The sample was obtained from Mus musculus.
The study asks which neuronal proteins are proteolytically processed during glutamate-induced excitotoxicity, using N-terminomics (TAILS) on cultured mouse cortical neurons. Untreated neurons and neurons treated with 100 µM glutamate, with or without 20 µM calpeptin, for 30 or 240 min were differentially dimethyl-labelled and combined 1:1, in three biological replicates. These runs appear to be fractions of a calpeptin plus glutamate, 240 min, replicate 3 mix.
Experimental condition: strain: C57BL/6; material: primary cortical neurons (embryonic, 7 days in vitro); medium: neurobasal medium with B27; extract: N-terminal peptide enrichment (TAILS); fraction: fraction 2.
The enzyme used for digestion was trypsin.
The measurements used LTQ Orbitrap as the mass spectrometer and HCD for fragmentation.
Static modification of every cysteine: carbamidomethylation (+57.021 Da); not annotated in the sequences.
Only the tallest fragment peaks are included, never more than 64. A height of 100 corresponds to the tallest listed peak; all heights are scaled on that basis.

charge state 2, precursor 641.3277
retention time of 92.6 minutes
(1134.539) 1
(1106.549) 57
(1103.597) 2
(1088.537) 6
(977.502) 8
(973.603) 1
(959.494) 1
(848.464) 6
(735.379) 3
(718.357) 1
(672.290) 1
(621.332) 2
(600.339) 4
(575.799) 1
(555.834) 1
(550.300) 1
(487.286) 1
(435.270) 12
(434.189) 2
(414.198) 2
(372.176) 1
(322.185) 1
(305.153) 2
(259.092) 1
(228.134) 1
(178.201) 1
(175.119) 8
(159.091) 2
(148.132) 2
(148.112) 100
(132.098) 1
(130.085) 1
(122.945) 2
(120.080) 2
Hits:
  (+28.03)-FEELNADLFR, probability 90%
PTMs: dimethylation on the N-terminus
Elemental formula: C59H88N14O18
Precursor error: +0.6 ppm
Matched intensity: 91%
Bond coverage: 9 of 9
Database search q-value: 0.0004
Order taken from the database: none
What each peak is:
148.11: a1+
1106.55: y9+
435.27: y3+
977.50: y8+
175.12: y1+
1088.54: y9-H2O+
848.46: y7+
735.38: y6+
305.15: b2+
621.33: y5+
414.20: internal LNAD
434.19: b3+
120.08: F immonium
959.49: y8-H2O+
550.30: y4+
228.13: internal LN
322.19: y2+
372.18: internal EEL
259.09: internal EE
718.36: y6-NH3+